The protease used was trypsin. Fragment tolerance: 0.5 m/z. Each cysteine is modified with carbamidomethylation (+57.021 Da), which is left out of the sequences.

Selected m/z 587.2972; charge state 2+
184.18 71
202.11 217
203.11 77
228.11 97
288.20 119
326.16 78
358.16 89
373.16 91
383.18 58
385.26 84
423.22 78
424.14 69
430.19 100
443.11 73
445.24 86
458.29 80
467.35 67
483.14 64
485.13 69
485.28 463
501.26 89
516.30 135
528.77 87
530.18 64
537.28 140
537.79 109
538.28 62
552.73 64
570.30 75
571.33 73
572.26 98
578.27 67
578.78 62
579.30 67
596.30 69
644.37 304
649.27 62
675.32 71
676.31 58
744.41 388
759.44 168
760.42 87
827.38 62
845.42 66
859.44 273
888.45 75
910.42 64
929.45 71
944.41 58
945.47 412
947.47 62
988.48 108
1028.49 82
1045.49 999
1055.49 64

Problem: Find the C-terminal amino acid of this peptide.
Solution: Arginine, symbol R.

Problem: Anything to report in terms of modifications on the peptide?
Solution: Yep: succinylation on K7.

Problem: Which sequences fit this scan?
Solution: KGEDVEK(succ)LR (90%)

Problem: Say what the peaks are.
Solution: 288.20 is y(2)+, 373.16 is y(5)++, 430.19 is b(4)+, 501.26 is a(5)+, 516.30 is y(3)+, 578.27 is p-H2O++, 744.41 is y(5)+, 859.44 is y(6)+, 988.48 is y(7)+, 1028.49 is y(8)-NH3+, 1045.49 is y(8)+

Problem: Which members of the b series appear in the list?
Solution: b4.

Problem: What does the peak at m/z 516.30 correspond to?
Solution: The ion at m/z 516.30 is y(3)+, corresponding to the last 3 residues (KLR), charge 1+.

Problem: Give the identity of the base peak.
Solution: The ion y(8)+ accounts for m/z 1045.49: the last 8 residues (GEDVEKLR), charge 1+.